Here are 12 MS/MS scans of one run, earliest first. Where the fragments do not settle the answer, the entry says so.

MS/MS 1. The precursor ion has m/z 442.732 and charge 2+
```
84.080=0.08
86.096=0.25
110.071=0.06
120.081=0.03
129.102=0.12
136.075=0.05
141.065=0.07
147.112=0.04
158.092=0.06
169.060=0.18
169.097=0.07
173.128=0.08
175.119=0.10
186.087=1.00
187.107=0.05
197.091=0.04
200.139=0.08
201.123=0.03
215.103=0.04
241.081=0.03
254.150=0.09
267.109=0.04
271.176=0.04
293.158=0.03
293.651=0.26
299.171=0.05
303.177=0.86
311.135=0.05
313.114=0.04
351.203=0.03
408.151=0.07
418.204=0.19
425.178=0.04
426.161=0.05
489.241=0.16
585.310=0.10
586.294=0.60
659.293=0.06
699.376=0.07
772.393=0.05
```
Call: ANLPAN[+0.9840]QR, 0.98
Assigned peaks: {"y1": 175.12, "y2": 303.18, "y3": 418.20, "y4": 489.24, "y5": 586.29, "y5²⁺": 293.65, "y6": 699.38, "b2": 186.09, "b3": 299.17, "b2-NH3": 169.06, "a2": 158.09, "a3": 271.18, "int PA": 169.10, "immonium L/I": 86.10}

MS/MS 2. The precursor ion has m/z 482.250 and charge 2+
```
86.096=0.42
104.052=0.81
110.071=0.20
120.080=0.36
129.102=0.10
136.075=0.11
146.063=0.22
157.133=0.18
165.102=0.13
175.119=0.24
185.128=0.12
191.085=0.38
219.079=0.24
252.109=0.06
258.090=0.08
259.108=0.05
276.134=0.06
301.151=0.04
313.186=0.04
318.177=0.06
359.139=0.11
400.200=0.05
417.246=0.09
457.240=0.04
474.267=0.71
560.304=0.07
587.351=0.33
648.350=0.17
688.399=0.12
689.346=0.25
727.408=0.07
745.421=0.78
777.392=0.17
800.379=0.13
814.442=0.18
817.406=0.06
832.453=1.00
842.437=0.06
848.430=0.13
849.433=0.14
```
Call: MSGTIGVE[+14.0157]R, 0.90
Assigned peaks: {"y1": 175.12, "y2": 318.18, "y3": 417.25, "y4": 474.27, "y5": 587.35, "y6": 688.40, "y7": 745.42, "y8": 832.45, "b2": 219.08, "y2-NH3": 301.15, "y4-NH3": 457.24, "y7-H2O": 727.41, "y8-H2O": 814.44, "b3-H2O": 258.09, "b4-H2O": 359.14, "a2": 191.09, "immonium L/I": 86.10, "immonium M": 104.05}

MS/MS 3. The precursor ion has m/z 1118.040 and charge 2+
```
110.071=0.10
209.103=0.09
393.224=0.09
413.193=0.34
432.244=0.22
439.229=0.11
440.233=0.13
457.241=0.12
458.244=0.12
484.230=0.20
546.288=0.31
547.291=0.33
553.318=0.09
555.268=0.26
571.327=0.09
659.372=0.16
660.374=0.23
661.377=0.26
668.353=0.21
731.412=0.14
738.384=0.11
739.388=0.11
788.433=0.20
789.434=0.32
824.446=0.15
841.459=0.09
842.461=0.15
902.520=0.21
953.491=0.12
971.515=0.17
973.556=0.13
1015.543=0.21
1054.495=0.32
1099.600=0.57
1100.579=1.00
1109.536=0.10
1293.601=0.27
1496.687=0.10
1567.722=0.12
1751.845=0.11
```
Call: FQHAALAGGAW[+15.9949]NWANKDFSK, 0.35
Assigned peaks: {"y6": 738.38, "y9": 1109.54, "y13": 1496.69, "y14": 1567.72, "y16": 1751.85, "b3": 413.19, "b4": 484.23, "b5": 555.27, "b6": 668.35, "b7": 739.39, "y10-H2O": 1293.60, "int HAAL": 393.22, "immonium H": 110.07}

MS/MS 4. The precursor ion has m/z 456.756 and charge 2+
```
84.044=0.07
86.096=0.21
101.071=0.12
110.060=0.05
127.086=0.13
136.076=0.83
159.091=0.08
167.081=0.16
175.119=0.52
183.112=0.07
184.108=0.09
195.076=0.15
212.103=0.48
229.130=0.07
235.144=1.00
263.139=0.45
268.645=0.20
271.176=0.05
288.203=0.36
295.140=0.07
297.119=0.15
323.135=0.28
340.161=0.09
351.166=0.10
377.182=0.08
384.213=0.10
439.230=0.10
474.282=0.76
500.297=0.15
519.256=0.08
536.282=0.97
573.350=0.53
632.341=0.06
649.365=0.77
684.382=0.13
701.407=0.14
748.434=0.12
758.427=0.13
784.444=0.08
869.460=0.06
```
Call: [+26.0157]-QGQVWIR, 0.90
Assigned peaks: {"y1": 175.12, "y2": 288.20, "y3": 474.28, "y4": 573.35, "y5": 701.41, "y6": 758.43, "b2": 212.10, "b3": 340.16, "b4": 439.23, "y2-NH3": 271.18, "y5-NH3": 684.38, "b2-NH3": 195.08, "b3-NH3": 323.14, "a1": 127.09, "a2": 184.11, "immonium Q-NH3": 84.04, "immonium L/I": 86.10, "immonium Q": 101.07, "immonium W": 159.09}

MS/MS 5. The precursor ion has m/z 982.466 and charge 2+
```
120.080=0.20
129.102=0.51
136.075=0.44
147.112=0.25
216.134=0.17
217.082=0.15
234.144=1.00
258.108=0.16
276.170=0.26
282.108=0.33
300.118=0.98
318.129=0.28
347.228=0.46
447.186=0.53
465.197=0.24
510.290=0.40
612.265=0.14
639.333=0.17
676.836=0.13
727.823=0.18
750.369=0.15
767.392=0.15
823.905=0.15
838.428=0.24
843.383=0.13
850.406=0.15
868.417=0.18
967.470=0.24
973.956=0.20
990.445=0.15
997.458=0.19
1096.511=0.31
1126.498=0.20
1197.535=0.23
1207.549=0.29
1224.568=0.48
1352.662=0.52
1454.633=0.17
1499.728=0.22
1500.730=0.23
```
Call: unassigned

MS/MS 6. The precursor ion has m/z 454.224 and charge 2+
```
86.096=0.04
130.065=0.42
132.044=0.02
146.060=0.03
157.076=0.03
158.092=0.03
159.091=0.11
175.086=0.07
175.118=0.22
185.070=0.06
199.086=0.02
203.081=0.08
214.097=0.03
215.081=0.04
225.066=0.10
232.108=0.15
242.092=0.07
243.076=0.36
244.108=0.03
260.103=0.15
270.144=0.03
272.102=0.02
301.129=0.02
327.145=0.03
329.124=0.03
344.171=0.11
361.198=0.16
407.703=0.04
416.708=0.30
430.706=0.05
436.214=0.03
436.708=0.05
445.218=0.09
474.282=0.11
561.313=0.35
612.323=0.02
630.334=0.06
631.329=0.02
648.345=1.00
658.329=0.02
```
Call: GW[+15.9949]SSLWR, 0.75
Assigned peaks: {"y1": 175.12, "y2": 361.20, "y3": 474.28, "y4": 561.31, "y5": 648.35, "b2": 260.10, "y1-NH3": 158.09, "y2-NH3": 344.17, "y5-H2O": 630.33, "y6-H2O²⁺": 416.71, "b2-H2O": 242.09, "b3-H2O": 329.12, "a2": 232.11, "p-H2O²⁺": 445.22, "immonium L/I": 86.10, "immonium W": 159.09}

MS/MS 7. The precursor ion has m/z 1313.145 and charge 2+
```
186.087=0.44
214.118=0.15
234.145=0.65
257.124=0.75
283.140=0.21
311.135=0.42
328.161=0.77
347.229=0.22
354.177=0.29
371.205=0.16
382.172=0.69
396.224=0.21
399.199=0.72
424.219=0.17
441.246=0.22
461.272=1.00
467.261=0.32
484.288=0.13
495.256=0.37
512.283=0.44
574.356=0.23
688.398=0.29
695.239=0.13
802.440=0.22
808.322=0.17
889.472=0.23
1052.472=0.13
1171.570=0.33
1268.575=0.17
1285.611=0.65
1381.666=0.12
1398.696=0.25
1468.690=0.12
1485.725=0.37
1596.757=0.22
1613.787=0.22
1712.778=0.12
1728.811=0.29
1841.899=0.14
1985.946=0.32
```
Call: ANAAALQGSLDQSLNN[-17.0265]ANSNNINISK, 0.35 or ANAAALQGSLDQSLNNAN[-17.0265]SNNINISK, 0.30
The site of the modification is ambiguous.
Assigned peaks, assuming the first: {"y2": 234.15, "y3": 347.23, "y4": 461.27, "y5": 574.36, "y6": 688.40, "y7": 802.44, "y8": 889.47, "y11": 1171.57, "y12": 1285.61, "y13": 1398.70, "y14": 1485.73, "y15": 1613.79, "y16": 1728.81, "y17": 1841.90, "y19": 1985.95, "b2": 186.09, "b3": 257.12, "b4": 328.16, "b5": 399.20, "b6": 512.28, "y12-NH3": 1268.58, "y13-NH3": 1381.67, "y14-NH3": 1468.69, "y15-NH3": 1596.76, "b4-NH3": 311.14, "b5-NH3": 382.17, "b6-NH3": 495.26, "a5": 371.21, "a6": 484.29, "int AAA": 214.12}

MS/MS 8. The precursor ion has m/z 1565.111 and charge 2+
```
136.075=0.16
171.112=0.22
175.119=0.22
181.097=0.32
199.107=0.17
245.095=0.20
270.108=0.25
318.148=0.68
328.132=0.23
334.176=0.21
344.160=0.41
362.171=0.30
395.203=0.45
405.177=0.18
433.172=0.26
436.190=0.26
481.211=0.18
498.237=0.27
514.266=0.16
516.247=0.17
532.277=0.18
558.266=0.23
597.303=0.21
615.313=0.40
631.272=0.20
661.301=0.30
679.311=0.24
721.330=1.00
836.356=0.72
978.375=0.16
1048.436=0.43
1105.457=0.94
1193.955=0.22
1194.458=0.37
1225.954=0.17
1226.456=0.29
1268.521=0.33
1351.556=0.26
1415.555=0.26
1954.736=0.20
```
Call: VAM[+15.9949]PTYPGDYPMDEDM[+31.9898]YGPDDYYGYR, 0.25 or VAM[+15.9949]PTYPGDYPM[+31.9898]DEDMYGPDDYYGYR, 0.15
The site of the modification is ambiguous.
Assigned peaks, assuming the first: {"y1": 175.12, "y3": 395.20, "y4": 558.27, "y5": 721.33, "y6": 836.36, "y8": 1048.44, "y9": 1105.46, "y10": 1268.52, "y20²⁺": 1225.95, "b2": 171.11, "b3": 318.15, "b5": 516.25, "b6": 679.31, "b5-H2O": 498.24, "b6-CH4SO": 615.31, "b6-H2O": 661.30, "int PT-H2O": 181.10, "int PT": 199.11, "int M[+15.9949]P": 245.10, "int PGD": 270.11, "int PTY-H2O": 344.16, "int PTY": 362.17, "int YPGD": 433.17, "int PTYPGD": 631.27, "immonium Y": 136.08, "y20²⁺ M+1": 1226.46}

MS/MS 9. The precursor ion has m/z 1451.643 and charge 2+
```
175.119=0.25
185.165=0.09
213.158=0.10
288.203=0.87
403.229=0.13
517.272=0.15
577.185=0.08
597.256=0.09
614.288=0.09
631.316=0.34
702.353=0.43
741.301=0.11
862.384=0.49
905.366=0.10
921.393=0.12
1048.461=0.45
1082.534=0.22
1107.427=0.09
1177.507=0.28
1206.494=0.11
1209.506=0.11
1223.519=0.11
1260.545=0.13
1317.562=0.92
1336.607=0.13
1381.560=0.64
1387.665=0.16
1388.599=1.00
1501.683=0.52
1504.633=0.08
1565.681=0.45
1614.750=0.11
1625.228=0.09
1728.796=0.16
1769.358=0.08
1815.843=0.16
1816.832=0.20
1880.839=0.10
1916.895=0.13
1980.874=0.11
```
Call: VLDNDGSGYTSNIIAGM[+15.9949]EWC[+57.0215]ANNDIR picked at isotope +1, 0.99
Assigned peaks: {"y1": 175.12, "y2": 288.20, "y3": 403.23, "y4": 517.27, "y5": 631.32, "y6": 702.35, "y7": 862.38, "y8": 1048.46, "y9": 1177.51, "y11": 1381.56, "y13": 1565.68, "y17": 1980.87, "b2": 213.16, "b9": 921.39, "b12": 1223.52, "b13": 1336.61, "y10-CH4SO": 1260.55, "y11-CH4SO": 1317.56, "y12-CH4SO": 1388.60, "y13-CH4SO": 1501.68, "y16-CH4SO": 1815.84, "y17-CH4SO": 1916.90, "b6-NH3": 597.26, "b8-NH3": 741.30, "b12-NH3": 1206.49, "a2": 185.17, "y16-CH4SO M+1": 1816.83}

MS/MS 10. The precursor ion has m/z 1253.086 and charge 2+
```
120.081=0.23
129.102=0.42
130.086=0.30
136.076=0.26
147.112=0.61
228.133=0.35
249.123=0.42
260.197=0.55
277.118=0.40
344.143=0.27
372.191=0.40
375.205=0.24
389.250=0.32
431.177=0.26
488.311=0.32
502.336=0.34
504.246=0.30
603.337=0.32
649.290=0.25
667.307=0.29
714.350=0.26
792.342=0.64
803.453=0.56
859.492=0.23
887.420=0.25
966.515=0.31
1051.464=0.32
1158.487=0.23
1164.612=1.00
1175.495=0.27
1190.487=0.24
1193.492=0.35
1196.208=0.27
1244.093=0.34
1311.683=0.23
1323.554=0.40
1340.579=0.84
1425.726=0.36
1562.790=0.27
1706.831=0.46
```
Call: EFLNYMSGHNFPTYSLDDIIK picked at isotope +1, 0.90
Assigned peaks: {"y1": 147.11, "y2": 260.20, "y4": 488.31, "y5": 603.34, "y7": 803.45, "y8": 966.52, "y10": 1164.61, "y11": 1311.68, "y12": 1425.73, "y13": 1562.79, "y15": 1706.83, "b2": 277.12, "b4": 504.25, "b5": 667.31, "b10": 1193.49, "b11": 1340.58, "y1-H2O": 129.10, "y1-NH3": 130.09, "b3-H2O": 372.19, "b5-H2O": 649.29, "b10-H2O": 1175.50, "b11-NH3": 1323.55, "a2": 249.12, "p-NH3²⁺": 1244.09, "int LN": 228.13, "int LDD": 344.14, "int FLN": 375.21, "int SLDD": 431.18, "immonium F": 120.08, "immonium Y": 136.08}

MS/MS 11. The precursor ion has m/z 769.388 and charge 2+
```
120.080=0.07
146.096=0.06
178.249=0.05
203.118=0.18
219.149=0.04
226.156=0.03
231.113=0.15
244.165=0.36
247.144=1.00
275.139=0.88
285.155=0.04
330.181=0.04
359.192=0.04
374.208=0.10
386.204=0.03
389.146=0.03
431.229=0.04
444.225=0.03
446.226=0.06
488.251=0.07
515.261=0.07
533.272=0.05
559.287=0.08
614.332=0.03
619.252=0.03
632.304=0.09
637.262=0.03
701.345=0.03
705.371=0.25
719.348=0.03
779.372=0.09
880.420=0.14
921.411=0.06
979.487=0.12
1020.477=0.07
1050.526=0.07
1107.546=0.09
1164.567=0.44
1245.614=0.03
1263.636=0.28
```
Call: [+26.0157]-TFVGGAVTFWSDPK, 0.80
Assigned peaks: {"y2": 244.17, "y3": 359.19, "y4": 446.23, "y5": 632.30, "y6": 779.37, "y7": 880.42, "y8": 979.49, "y9": 1050.53, "y10": 1107.55, "y11": 1164.57, "y12": 1263.64, "b2": 275.14, "b3": 374.21, "b4": 431.23, "b5": 488.25, "b6": 559.29, "y2-H2O": 226.16, "a2": 247.14, "int VGGA": 285.16, "int WSD": 389.15, "immonium F": 120.08}

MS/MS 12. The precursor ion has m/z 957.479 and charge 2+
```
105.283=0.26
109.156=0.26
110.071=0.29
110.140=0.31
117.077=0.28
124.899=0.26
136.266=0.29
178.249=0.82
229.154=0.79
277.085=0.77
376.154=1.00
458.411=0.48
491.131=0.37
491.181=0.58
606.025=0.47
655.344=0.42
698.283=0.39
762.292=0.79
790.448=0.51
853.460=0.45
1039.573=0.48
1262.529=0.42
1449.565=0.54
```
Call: M[+15.9949]EVDAAELASLLTDLHVA, 0.90
Assigned peaks: {"y6": 655.34, "y10": 1039.57, "b2": 277.09, "b3": 376.15, "b4": 491.18, "b7": 762.29, "immonium H": 110.07}

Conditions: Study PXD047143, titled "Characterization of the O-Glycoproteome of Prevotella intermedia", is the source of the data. Species: Prevotella intermedia ATCC 25611 = DSM 20706. Sample conditions: strain: ATCC 25611. The digest was prepared with trypsin. Recorded on Orbitrap Fusion Lumos.